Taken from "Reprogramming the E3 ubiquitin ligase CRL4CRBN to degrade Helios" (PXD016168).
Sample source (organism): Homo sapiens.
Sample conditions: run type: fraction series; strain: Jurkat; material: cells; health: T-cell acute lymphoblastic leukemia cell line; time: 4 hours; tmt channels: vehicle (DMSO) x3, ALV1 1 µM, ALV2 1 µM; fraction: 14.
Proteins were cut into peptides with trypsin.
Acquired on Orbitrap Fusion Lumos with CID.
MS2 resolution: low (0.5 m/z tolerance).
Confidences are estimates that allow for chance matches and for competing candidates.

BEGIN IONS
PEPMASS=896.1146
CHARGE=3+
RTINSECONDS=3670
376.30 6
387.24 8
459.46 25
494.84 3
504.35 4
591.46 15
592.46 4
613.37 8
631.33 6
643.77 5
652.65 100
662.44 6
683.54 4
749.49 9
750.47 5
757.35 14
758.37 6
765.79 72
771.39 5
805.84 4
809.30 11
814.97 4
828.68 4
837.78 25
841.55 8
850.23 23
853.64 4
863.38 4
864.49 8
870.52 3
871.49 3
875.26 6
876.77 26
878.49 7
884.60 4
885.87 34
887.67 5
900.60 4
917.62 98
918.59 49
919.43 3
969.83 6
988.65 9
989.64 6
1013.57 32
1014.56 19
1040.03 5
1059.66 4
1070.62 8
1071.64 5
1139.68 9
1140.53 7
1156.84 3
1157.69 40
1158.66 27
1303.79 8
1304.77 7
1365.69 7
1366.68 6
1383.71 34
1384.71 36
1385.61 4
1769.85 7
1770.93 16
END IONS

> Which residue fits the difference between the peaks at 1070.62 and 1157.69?
Taking the difference yields 87.07, in agreement with serine (S), residue mass 87.03.

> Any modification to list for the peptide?
Yes, namely a TMT 6/10/11-plex tag on the N-terminus, oxidation on M13 and a TMT 6/10/11-plex tag on K22.

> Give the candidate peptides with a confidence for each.
(tmt)-GPEEEEIGSPEPM(ox)AAPASASQK(tmt), 0.99

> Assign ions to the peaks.
376.30	y1
459.46	y7 2+
494.84	y8 2+
504.35	y2
591.46	y3
592.46	y3 13C
652.65	y11 2+
662.44	y4
683.54	b11-H2O 2+
749.49	y5
750.47	y5 13C
765.79	y13 2+
771.39	b5
809.30	y14 2+
828.68	y15-H2O 2+
837.78	y15 2+
850.23	b14 2+
876.77	b15-H2O 2+
885.87	b15 2+
917.62	y7
918.59	y7 13C
988.65	y8
989.64	y8 13C
1013.57	b7
1014.56	b7 13C
1059.66	y9
1070.62	b8
1071.64	b8 13C
1139.68	b9-H2O
1140.53	b9-H2O 13C
1157.69	b9
1158.66	b9 13C
1303.79	y11
1304.77	y11 13C
1365.69	b11-H2O
1366.68	b11-H2O 13C
1383.71	b11
1384.71	b11 13C
1769.85	b15

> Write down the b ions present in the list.
b5, b7, b8, b9, b11, b14 and b15.

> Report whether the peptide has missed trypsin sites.
No.

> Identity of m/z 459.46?
The signal at m/z 459.46 corresponds to y7 2+, namely the last 7 residues (PASASQK), charge 2+.

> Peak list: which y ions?
y1, y2, y3, y4, y5, y7, y8, y9, y11, y13, y14 and y15.